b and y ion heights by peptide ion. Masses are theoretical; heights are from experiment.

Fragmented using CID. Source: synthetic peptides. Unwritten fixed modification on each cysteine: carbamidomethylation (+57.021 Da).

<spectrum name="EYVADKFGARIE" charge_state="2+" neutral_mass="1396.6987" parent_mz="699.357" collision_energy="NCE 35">
<peak_mz>261.145 293.113 346.690 392.182 410.737 417.246 427.208 455.719 463.219 468.251 488.283 503.769 545.304 553.304 569.288 578.246 625.830 634.835 692.373 706.341 820.468 853.409 910.430 935.495 981.468 1006.532 1105.600 1137.569 1250.653 1268.663</peak_mz>
<int>0.03 0.26 0.15 0.11 0.18 0.16 0.01 0.01 0.15 0.09 0.13 0.28 1.00 0.71 0.38 0.13 0.58 0.56 0.59 0.02 0.89 0.21 0.06 0.55 0.04 0.65 0.20 0.05 0.05 0.02</int>
<ann>"y2" "b2" "y6++" "b3" "y7++" "y3" "b7++" "b8++" "b4" "y8++" "y4" "y9++" "y5" "y10++" "b10++" "b5" "b11++" "y11++" "y6" "b6" "y7" "b7" "b8" "y8" "b9" "y9" "y10" "b10" "b11" "y11"</ann>
</spectrum>

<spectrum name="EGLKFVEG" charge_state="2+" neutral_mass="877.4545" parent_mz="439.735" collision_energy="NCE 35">
<peak_mz>187.071 205.082 300.155 304.150 402.219 451.219 579.314 674.387 803.430</peak_mz>
<int>1.00 0.82 0.03 0.08 0.53 0.37 0.24 0.18 0.05</int>
<ann>"b2" "y2" "b3" "y3" "b7++" "y4" "y5" "b6" "b7"</ann>
</spectrum>

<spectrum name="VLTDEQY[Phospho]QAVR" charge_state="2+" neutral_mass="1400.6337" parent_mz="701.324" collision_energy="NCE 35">
<peak_mz>213.160 274.187 314.207 345.224 358.660 422.689 429.234 473.283 487.211 544.724 558.277 595.248 651.790 686.336 716.313 844.371 929.365 973.414 1057.424 1088.441 1128.461 1189.489 1227.529</peak_mz>
<int>0.05 0.07 0.05 0.13 0.03 0.02 0.06 0.20 0.05 0.03 0.07 1.00 0.30 0.17 0.25 0.19 0.08 0.09 0.03 0.19 0.06 0.21 0.12</int>
<ann>"b2" "y2" "b3" "y3" "y5++" "y6++" "b4" "y4" "y7++" "y8++" "b5" "y9++" "y10++" "b6" "y5" "y6" "b7" "y7" "b8" "y8" "b9" "y9" "b10"</ann>
</spectrum>

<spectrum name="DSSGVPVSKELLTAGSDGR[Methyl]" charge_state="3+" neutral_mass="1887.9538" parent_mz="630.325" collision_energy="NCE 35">
<peak_mz>189.135 246.156 288.640 339.164 347.120 361.183 395.706 429.222 446.188 448.215 452.248 493.743 505.237 516.770 543.241 550.285 576.274 580.817 606.827 624.333 642.309 657.351 673.867 677.321 692.870 721.380 722.394 729.341 764.896 771.928 790.405 800.439 822.410 843.955 850.921 857.436 887.471 986.479 1099.563 1212.647</peak_mz>
<int>0.01 0.05 0.01 0.06 0.02 0.07 0.02 0.02 0.24 0.14 0.01 0.02 1.00 0.02 0.04 0.08 0.25 0.04 0.30 0.14 0.01 0.31 0.02 0.22 0.72 0.23 0.59 0.03 0.17 0.03 0.06 0.09 0.07 0.05 0.02 0.02 0.01 0.02 0.05 0.06</int>
<ann>"y1" "y2" "y6++" "y7++" "b4" "y3" "y8++" "b9++" "b5" "y4" "y9++" "b10++" "y5" "y10++" "b6" "b11++" "y6" "y11++" "b12++" "y12++" "b7" "b13++" "y13++" "y7" "b14++" "b15++" "y14++" "b8" "b16++" "y15++" "y8" "y16++" "b17++" "y17++" "b18++" "b9" "y18++" "b10" "b11" "b12"</ann>
</spectrum>

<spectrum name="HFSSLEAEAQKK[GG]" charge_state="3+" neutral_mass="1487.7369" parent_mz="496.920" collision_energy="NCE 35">
<peak_mz>259.158 261.156 285.135 286.645 294.677 351.166 359.198 372.167 386.685 389.251 394.717 451.206 459.199 486.725 517.309 550.754 572.283 588.346 602.812 614.801 676.346 701.325 717.389 772.362 788.426 901.405 972.442 1100.501</peak_mz>
<int>0.01 0.12 0.04 0.02 0.12 0.16 0.06 0.03 0.35 0.16 0.25 0.44 1.00 0.18 0.31 0.01 0.19 0.68 0.04 0.02 0.05 0.64 0.27 0.30 0.10 0.13 0.02 0.04</int>
<ann>"y3++" "y1" "b2" "b5++" "y4++" "b6++" "y5++" "b3" "b7++" "y2" "y6++" "b8++" "b4" "b9++" "y3" "b10++" "b5" "y4" "y10++" "b11++" "y11++" "b6" "y5" "b7" "y6" "b8" "b9" "b10"</ann>
</spectrum>

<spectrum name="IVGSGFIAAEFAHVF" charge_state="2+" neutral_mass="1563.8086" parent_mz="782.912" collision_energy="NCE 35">
<peak_mz>265.155 270.181 357.213 402.214 414.235 446.222 473.251 561.303 604.809 620.319 648.325 650.838 674.387 676.835 700.372 726.370 745.424 749.362 816.461 820.399 891.436 945.504 1004.520 1092.572 1151.588 1163.609 1208.610 1295.642 1300.668 1352.663</peak_mz>
<int>0.02 0.01 0.02 0.12 0.02 0.03 0.07 0.10 0.02 0.29 0.01 0.31 0.19 0.34 0.82 0.20 0.16 0.25 0.11 0.42 1.00 0.18 0.42 0.06 0.11 0.11 0.15 0.06 0.05 0.32</int>
<ann>"y2" "b3" "b4" "y3" "b5" "y8++" "y4" "b6" "y11++" "y5" "y12++" "b13++" "b7" "y13++" "b14++" "y14++" "b8" "y6" "b9" "y7" "y8" "b10" "y9" "b11" "y10" "b12" "y11" "y12" "b13" "y13"</ann>
</spectrum>

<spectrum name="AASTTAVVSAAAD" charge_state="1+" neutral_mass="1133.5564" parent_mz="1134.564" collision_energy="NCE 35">
<peak_mz>432.209 503.246 533.257 602.314 632.325 701.383 703.362 788.415 859.452 905.457 930.489 992.490 1001.526</peak_mz>
<int>0.03 0.02 0.04 0.11 0.03 0.18 0.05 0.13 0.26 0.01 0.84 0.04 1.00</int>
<ann>"b5" "b6" "y6" "b7" "y7" "b8" "y8" "b9" "b10" "y10" "b11" "y11" "b12"</ann>
</spectrum>

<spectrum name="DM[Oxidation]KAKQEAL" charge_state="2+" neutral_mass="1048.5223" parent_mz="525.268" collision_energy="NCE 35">
<peak_mz>203.139 263.070 359.681 391.165 394.237 424.203 459.721 460.240 462.202 467.755 588.335 590.297 659.372 718.355 787.467 847.398 918.435</peak_mz>
<int>0.05 0.12 0.02 0.04 0.08 0.10 0.39 0.16 0.08 1.00 0.09 0.07 0.16 0.05 0.19 0.06 0.01</int>
<ann>"y2" "b2" "b6++" "b3" "y7++" "b7++" "b8++" "y4" "b4" "y8++" "y5" "b5" "y6" "b6" "y7" "b7" "b8"</ann>
</spectrum>

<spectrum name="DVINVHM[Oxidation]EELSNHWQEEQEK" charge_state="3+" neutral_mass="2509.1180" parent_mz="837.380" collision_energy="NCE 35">
<peak_mz>328.187 404.214 442.230 533.257 541.298 542.242 557.252 614.273 657.789 662.299 678.357 714.331 767.851 778.852 790.358 825.392 860.891 916.891 924.920 954.435 976.437 985.421 989.442 1034.955 1053.963 1083.478 1091.977 1113.496 1117.992 1148.519 1182.514 1196.562 1314.571 1397.637</peak_mz>
<int>0.04 0.02 0.07 0.09 0.11 0.02 0.11 0.05 0.11 0.09 0.11 0.18 0.12 0.09 0.14 0.14 0.09 0.25 0.05 0.11 0.39 1.00 0.14 0.32 0.14 0.25 0.64 0.05 0.12 0.23 0.12 0.05 0.02 0.05</int>
<ann>"b3" "y3" "b4" "y4" "b5" "b9++" "y8++" "y9++" "y10++" "y5" "b6" "y11++" "b13++" "y12++" "y6" "b7" "b14++" "y14++" "b15++" "b8" "y7" "y15++" "b16++" "y16++" "b17++" "b9" "y17++" "y8" "b18++" "y18++" "b19++" "b10" "y10" "b12"</ann>
</spectrum>

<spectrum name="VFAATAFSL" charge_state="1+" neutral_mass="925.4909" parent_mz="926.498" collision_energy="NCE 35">
<peak_mz>318.181 389.218 437.239 490.266 538.287 561.303 609.324 680.361 708.372 795.404 827.430</peak_mz>
<int>0.03 0.05 0.02 0.10 0.13 0.57 0.22 0.28 1.00 0.58 0.05</int>
<ann>"b3" "b4" "y4" "b5" "y5" "b6" "y6" "y7" "b7" "b8" "y8"</ann>
</spectrum>

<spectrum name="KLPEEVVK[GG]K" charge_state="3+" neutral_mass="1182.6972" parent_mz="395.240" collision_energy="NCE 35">
<peak_mz>147.113 234.644 242.186 244.663 294.197 299.166 339.239 348.700 358.719 389.251 423.240 468.282 471.766 488.319 519.303 528.308 587.388 597.324 696.393 716.430 795.461</peak_mz>
<int>0.04 0.02 0.09 0.21 0.26 0.07 0.01 0.23 0.04 0.49 0.02 0.15 0.26 1.00 0.09 0.11 0.21 0.70 0.23 0.02 0.02</int>
<ann>"y1" "b4++" "b2" "y3++" "y4++" "b5++" "b3" "b6++" "y5++" "y2" "y6++" "b4" "y7++" "y3" "b8++" "y8++" "y4" "b5" "b6" "y5" "b7"</ann>
</spectrum>